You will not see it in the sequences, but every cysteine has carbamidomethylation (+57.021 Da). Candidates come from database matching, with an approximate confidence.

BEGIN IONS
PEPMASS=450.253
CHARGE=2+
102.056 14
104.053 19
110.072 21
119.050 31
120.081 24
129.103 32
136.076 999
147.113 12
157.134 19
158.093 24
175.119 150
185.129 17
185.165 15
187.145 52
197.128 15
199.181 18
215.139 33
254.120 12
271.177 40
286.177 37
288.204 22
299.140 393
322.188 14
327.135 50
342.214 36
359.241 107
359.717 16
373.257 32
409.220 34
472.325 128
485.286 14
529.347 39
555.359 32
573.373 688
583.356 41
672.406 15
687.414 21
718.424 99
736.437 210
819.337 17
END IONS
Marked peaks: {"y1": 175.12, "y2": 288.20, "y3": 359.24, "y4": 472.33, "y5": 573.37, "y6": 736.44, "b2": 327.14, "y1-NH3": 158.09, "y2-NH3": 271.18, "y3-NH3": 342.21, "y5-H2O": 555.36, "y6-H2O": 718.42, "y6-H2O^2": 359.72, "a2": 299.14, "int(LA-CO)": 157.13, "int(LA)": 185.13, "int(TL-CO)": 187.15, "int(TL-H2O)": 197.13, "int(TL)": 215.14, "int(TLA)": 286.18, "Imm-Y": 136.08}
Proposed peptide: YYTLAIR
Reliability: confident, 99%
Elemental formula: C43H66N10O11
Bonds covered: 6 of 6
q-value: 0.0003
Source protein: Ankyrin repeat protein (Tb11.02.2520, Q385S7)
Residues: 299-305
Species: Trypanosoma brucei
Observed mass: 898.491 Da
Stretches of unproven order: none

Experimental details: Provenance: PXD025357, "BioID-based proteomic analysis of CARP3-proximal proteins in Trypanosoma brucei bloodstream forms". Taxonomy: Trypanosoma brucei. The sample: material: cells; time: bloodstream form. Peptides were generated by digestion with trypsin. Mass spectrometer: Q Exactive. Processing: isotope clusters collapsed and converted to charge 1; other peaks left as measured.